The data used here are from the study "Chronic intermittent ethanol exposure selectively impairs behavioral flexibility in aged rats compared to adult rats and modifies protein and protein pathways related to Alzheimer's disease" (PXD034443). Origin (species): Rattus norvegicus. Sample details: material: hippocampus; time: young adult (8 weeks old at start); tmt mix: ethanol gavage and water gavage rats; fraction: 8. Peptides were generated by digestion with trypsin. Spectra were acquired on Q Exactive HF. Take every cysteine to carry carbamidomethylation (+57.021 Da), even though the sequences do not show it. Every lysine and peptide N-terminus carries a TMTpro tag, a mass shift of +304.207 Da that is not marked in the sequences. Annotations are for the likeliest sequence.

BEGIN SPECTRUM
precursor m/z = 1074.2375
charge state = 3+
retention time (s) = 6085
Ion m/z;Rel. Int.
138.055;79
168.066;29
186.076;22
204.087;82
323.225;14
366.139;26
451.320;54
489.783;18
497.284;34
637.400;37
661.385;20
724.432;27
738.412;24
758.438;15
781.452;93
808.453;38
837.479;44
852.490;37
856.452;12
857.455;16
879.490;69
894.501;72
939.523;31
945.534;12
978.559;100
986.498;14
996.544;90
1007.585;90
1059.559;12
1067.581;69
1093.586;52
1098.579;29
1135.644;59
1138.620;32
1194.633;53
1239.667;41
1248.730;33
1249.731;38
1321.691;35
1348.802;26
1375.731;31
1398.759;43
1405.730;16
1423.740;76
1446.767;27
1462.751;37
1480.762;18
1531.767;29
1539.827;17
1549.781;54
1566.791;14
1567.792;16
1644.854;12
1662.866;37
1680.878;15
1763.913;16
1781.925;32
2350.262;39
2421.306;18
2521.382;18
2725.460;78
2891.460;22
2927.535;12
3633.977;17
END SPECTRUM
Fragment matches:
y1: 451.320
y2: 637.400
b3: 661.385
y3: 724.432
y4: 781.452
b4: 808.453
y5: 852.490
b5: 879.490
y6: 939.523
b6: 978.559
y7: 996.544
y8: 1067.581
b7: 1093.586
y9: 1138.620
b8: 1194.633
y10: 1239.667
b10-H2O: 1405.730
b10: 1423.740
b11-H2O: 1462.751
b11: 1480.762
b12-H2O: 1549.781
b12: 1567.792
b13-H2O: 1662.866
b13: 1680.878
b14-H2O: 1763.913
b14: 1781.925
Call: QDLFAVDTQTGSITSLTAAGSAGSWK
Estimated confidence: 99%
Modifications: only the fixed ones | Elemental formula: C129[13C]14H228N32[15N]4O47 | Matched intensity: 49% | Bonds covered: 21 of 25 | Source protein: Acylamino-acid-releasing enzyme (Apeh, P13676) | Protein positions: 386-411 | Observed mass: 3219.691 Da | Residues whose order the peaks leave open: Q1-L3, Q9-T10, S15-L16